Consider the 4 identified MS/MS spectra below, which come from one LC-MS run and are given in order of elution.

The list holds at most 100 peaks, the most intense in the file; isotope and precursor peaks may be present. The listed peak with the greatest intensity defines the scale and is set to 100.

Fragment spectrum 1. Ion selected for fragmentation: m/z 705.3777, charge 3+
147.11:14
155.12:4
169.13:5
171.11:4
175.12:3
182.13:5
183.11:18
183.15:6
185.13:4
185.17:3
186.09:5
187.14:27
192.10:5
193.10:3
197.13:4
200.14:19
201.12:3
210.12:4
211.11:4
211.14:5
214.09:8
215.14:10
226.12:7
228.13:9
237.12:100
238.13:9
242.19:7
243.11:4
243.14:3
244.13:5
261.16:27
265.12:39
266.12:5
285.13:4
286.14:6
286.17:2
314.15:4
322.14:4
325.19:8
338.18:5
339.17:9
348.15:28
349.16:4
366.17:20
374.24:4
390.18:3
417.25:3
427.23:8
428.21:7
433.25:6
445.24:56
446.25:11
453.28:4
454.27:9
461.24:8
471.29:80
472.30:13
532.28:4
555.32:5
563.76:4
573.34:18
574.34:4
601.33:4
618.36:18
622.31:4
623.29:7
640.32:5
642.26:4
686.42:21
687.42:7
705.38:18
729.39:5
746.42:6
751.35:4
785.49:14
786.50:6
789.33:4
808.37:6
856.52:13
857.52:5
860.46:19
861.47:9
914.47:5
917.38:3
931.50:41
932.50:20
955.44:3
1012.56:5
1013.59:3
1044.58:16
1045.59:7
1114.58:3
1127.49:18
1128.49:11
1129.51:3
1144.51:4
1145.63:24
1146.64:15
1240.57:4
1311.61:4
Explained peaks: 445.24 y4, 261.16 y2, 686.42 y6, 200.14 a2, 1127.49 b10-NH3, 573.34 y5, 147.11 y1, 785.49 y7, 856.52 y8, 1128.49 b10-NH3 isotope, 446.25 y4 isotope, 339.17 b3-NH3, 228.13 b2, 427.23 y4-H2O, 428.21 y4-NH3, 687.42 y6 isotope, 623.29 b5-NH3, 286.14 internal GDL, 808.37 b7-NH3, 338.18 b3-H2O, 857.52 y8 isotope, 244.13 y2-NH3, 640.32 b5, 555.32 y5-H2O, 1311.61 b12-NH3, 563.76 b10-H2O++, 210.12 b2-H2O, 574.34 y5 isotope, 211.11 b2-NH3, 622.31 b5-H2O, 1240.57 b11-NH3, 1144.51 b10, 751.35 b6-NH3, 390.18 internal QGFG, 955.44 b8-NH3, 243.14 y2-H2O
Best hit: QVQFHQGFGDLAVLKPSNK as its M+1 isotope [0.90]
Chemical formula: C96H149N27O27; Calculated monoisotopic mass: 2112.1116 Da; Neutral mass: 2113.111 Da (M+1 peak)

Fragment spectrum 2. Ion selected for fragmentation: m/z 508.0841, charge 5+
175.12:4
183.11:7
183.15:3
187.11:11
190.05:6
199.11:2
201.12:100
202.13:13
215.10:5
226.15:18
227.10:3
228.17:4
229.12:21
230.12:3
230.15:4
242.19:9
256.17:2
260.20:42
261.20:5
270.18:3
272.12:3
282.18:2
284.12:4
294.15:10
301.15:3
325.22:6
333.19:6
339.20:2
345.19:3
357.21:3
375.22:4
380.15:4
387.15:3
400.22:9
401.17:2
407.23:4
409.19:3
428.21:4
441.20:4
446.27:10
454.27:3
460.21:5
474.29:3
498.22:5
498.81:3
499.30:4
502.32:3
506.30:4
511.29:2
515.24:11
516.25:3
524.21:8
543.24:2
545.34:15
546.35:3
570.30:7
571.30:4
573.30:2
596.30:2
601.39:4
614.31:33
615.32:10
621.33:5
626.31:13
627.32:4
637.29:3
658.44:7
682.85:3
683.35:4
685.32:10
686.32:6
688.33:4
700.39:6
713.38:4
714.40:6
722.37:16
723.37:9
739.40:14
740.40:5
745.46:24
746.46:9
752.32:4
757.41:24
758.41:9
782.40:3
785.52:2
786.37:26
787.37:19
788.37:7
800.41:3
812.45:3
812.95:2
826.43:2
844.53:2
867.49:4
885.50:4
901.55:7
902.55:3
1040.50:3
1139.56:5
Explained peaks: 260.20 y2, 614.31 b6, 757.41 y7, 739.40 y7-H2O, 626.31 internal PKVEGD, 615.32 b6 isotope, 400.22 b4, 758.41 y7 isotope, 242.19 y2-H2O, 325.22 internal PKV, 700.39 y6, 261.20 y2 isotope, 740.40 y7-H2O isotope, 228.17 b2, 284.12 internal GPE, 627.32 internal PKVEGD isotope, 867.49 y8-H2O, 441.20 internal PEVD, 375.22 y3, 885.50 y8, 713.38 b7, 782.40 b8-H2O, 387.15 internal GDVD, 454.27 internal PKVE, 272.12 internal GDV, 357.21 y3-H2O, 800.41 b8, 301.15 internal KGD, 812.45 y15++, 474.29 y4, 812.95 y15++ isotope, 511.29 internal PKVEG, 401.17 internal VEGD, 596.30 b6-H2O
Best hit: VKGDVDVSLPKVEGDLKGPEVDIK [0.98]
Chemical formula: C112H190N28O38; Calculated monoisotopic mass: 2535.3796 Da; Neutral mass: 2535.384 Da
Likely interfering peptide: LGVSLVLSAR (2+), giving 175.12 y1, 270.18 b3, 333.19 y3, 446.27 y4, 545.34 y5, 745.46 y7, 844.53 y8, 901.55 y9

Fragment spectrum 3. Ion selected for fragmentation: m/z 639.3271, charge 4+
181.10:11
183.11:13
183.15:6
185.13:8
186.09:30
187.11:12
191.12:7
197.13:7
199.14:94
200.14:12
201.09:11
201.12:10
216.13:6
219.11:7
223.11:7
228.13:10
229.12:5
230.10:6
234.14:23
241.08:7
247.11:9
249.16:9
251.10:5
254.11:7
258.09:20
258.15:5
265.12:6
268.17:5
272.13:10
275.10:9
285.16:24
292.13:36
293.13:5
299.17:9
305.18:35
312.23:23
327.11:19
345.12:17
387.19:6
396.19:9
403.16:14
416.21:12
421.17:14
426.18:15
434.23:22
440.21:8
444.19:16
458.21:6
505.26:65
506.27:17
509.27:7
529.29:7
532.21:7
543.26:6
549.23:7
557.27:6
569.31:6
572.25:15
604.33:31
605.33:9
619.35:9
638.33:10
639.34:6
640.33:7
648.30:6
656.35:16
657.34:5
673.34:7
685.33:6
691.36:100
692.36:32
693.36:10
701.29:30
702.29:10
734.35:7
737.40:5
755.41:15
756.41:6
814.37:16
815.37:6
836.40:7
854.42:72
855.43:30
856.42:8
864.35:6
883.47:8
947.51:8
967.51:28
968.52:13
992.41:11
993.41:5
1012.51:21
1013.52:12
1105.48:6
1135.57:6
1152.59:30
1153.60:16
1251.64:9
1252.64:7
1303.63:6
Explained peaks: 691.36 y7, 199.14 b2, 854.42 y8, 505.26 y5, 292.13 internal YQ, 305.18 y3, 692.36 y7 isotope, 604.33 y6, 186.09 internal GQ, 701.29 internal PC(cam)SVQE, 855.43 y8 isotope, 1152.59 y11, 967.51 y9, 285.16 internal QVG, 234.14 y2, 312.23 b3, 434.23 y4, 1012.51 b9, 327.11 internal PC(cam)S-H2O, 506.27 y5 isotope, 345.12 internal PC(cam)S, 1153.60 y11 isotope, 444.19 internal PC(cam)SV, 656.35 b6, 572.25 internal PC(cam)SVQ, 755.41 b7, 421.17 internal QEY, 403.16 internal QEY-H2O, 968.52 y9 isotope, 200.14 internal VQ-CO, 187.11 internal SV, 1013.52 b9 isotope, 416.21 y4-H2O, 201.09 internal AE, 693.36 y7 2nd isotope, 272.13 internal AEA, 702.29 internal PC(cam)SVQE isotope, 228.13 internal VQ, 299.17 internal GQL, 605.33 y6 isotope, 883.47 b8, 856.42 y8 2nd isotope, 223.11 internal YS-CO, 254.11 internal AEA-H2O, 549.23 internal QEYQ, 1135.57 y11-NH3, 216.13 y2-H2O, 387.19 internal SVAE, 1303.63 b11, 569.31 b5, 251.10 internal YS, 293.13 internal YQ isotope, 737.40 b7-H2O, 258.15 internal SVA
Best hit: VVLPC(cam)SVQEYQVGQLYSVAEASK [0.99]
Chemical formula: C113H180N28O37S; Calculated monoisotopic mass: 2553.2785 Da; Neutral mass: 2553.279 Da

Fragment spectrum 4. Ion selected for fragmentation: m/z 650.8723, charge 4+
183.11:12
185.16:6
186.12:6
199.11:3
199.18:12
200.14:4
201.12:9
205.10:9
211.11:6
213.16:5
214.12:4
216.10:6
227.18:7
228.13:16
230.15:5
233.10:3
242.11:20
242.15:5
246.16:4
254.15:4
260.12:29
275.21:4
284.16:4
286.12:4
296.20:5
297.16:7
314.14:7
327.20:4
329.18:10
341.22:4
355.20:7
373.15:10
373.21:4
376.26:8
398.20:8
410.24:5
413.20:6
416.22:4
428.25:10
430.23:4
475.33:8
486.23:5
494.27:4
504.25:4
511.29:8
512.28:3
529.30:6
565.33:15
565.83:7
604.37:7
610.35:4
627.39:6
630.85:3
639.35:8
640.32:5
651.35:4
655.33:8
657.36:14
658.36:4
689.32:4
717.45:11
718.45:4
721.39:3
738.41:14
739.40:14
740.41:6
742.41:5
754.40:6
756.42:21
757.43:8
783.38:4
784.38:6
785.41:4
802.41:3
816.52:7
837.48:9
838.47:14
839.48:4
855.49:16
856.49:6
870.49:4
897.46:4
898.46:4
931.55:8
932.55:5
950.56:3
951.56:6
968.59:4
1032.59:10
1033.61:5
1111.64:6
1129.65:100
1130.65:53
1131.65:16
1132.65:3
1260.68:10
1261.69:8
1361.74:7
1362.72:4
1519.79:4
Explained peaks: 1129.65 y10, 1130.65 y10 isotope, 260.12 internal SAT, 756.42 b7, 242.11 internal SAT-H2O, 228.13 b2, 855.49 b8, 1131.65 y10 2nd isotope, 565.33 y10++, 657.36 b6, 838.47 b8-NH3, 739.40 b7-NH3, 738.41 b7-H2O, 199.18 internal LL-CO, 183.11 internal SI-H2O, 717.45 y6, 329.18 b3, 1260.68 y11, 1032.59 y9, 428.25 internal SIQV, 837.48 b8-H2O, 201.12 internal SI, 205.10 internal TM-CO, 475.33 y4, 757.43 b7 isotope, 655.33 internal PTDVLE, 511.29 b5-H2O, 639.35 b6-H2O, 398.20 b4-H2O, 376.26 y3, 1261.69 y11 isotope, 931.55 y8, 816.52 y7, 565.83 y10++ isotope, 227.18 internal LL, 1361.74 y12, 314.14 internal PTD, 604.37 y5, 413.20 internal PTDV, 216.10 internal NT, 740.41 b7-NH3 isotope, 211.11 b2-NH3, 1111.64 y10-H2O, 529.30 b5, 185.16 internal VL-CO, 213.16 internal VL, 242.15 internal IQ, 230.15 internal TK, 932.55 y8 isotope, 200.14 a2, 839.48 b8-NH3 isotope, 658.36 b6 isotope, 373.21 internal LSAT, 416.22 b4, 327.20 internal QVV, 1519.79 y14, 275.21 y2, 341.22 internal IQV, 430.23 internal TSIQ, 199.11 internal PT, 950.56 b9-H2O, 233.10 internal TM, 630.85 y11++
Best hit: LNTSIQVVLLSATMPTDVLEVTKK [0.99]
Chemical formula: C115H202N28O37S; Calculated monoisotopic mass: 2599.4506 Da; Neutral mass: 2599.460 Da

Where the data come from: The material is from Homo sapiens. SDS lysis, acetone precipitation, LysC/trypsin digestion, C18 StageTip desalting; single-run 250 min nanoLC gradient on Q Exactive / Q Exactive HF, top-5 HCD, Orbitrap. Sample details: material: cell line; strain: OVCAR5. Digestion of the proteins employed trypsin. Fragmentation mode: HCD.